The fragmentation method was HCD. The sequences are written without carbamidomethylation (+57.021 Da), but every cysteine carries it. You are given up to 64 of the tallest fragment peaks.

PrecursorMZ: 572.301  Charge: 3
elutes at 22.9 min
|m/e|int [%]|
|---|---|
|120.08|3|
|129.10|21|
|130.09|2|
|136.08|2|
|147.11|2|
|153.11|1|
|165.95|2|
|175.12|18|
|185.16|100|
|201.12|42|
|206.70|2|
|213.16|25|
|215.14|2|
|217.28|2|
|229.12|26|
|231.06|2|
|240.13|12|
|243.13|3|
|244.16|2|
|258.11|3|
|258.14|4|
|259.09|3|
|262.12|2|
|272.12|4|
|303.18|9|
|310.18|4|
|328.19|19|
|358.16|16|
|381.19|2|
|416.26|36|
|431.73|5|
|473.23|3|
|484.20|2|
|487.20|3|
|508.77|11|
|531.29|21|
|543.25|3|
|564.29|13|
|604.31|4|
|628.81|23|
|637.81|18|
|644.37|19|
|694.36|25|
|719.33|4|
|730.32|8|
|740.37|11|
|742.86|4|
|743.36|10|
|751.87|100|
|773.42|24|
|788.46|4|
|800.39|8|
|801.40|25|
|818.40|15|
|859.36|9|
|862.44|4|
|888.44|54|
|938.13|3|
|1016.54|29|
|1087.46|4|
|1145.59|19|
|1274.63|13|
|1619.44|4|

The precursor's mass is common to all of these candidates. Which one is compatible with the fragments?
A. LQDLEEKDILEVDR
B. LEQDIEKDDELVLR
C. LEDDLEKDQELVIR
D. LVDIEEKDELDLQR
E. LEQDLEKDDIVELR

Candidate D, LVDIEEKDELDLQR. b and y ions matched to peaks: 2 for A, 3 for B, 4 for C, 17 for D and 3 for E.

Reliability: confident, 99%
Marked peaks:
| m/z | ion |
|---|---|
| 175.12 | y1 |
| 185.16 | a2 |
| 201.12 | int. DI-28 |
| 213.16 | b2 |
| 215.14 | int. IE-28 |
| 229.12 | int. DI |
| 240.13 | int. EK-18 |
| 243.13 | int. IE |
| 258.14 | int. EK |
| 259.09 | int. EE |
| 303.18 | y2 |
| 310.18 | b3-18 |
| 328.19 | b3 |
| 358.16 | int. DIE |
| 416.26 | y3 |
| 487.20 | int. DIEE |
| 508.77 | y8^2+ |
| 531.29 | y4 |
| 564.29 | y9-18^2+ |
| 628.81 | y10-18^2+ |
| 637.81 | y10^2+ |
| 644.37 | y5 |
| 694.36 | y11^2+ |
| 742.86 | y12-18^2+ |
| 743.36 | y12-17^2+ |
| 751.87 | y12^2+ |
| 773.42 | y6 |
| 801.40 | y13^2+ |
| 888.44 | y7 |
| 1016.54 | y8 |
| 1145.59 | y9 |
| 1274.63 | y10 |